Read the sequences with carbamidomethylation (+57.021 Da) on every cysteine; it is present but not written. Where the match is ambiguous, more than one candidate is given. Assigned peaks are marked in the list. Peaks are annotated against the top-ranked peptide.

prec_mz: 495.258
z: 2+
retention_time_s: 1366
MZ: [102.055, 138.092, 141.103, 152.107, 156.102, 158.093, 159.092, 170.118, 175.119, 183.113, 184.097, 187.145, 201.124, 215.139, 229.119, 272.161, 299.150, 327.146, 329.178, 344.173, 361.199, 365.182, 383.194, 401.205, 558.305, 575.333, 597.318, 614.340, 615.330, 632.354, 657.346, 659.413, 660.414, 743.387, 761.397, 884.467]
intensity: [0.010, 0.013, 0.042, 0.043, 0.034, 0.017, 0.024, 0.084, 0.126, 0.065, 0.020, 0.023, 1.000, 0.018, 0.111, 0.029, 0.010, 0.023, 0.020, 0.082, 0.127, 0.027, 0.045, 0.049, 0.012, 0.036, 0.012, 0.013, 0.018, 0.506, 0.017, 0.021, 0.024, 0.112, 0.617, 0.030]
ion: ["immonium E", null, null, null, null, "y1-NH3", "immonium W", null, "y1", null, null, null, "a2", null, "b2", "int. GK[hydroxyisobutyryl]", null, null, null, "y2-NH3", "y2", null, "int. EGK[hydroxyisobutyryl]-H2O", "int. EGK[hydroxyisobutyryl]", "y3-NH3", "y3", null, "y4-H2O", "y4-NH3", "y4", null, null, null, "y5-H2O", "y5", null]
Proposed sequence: DLEGK[hydroxyisobutyryl]WR - 90%
PTMs: hydroxyisobutyrylation on K5
Chemical formula: C44H68N12O14
Share of listed intensity explained: 85%
Neutral mass: 988.501 Da
Stretches of unproven order: D1-L2

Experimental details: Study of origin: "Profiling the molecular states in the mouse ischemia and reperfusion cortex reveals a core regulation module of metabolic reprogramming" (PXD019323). Organism(s): Mus musculus. Protease for the digest: trypsin. Recorded with HCD fragmentation (instrument: Q Exactive Plus).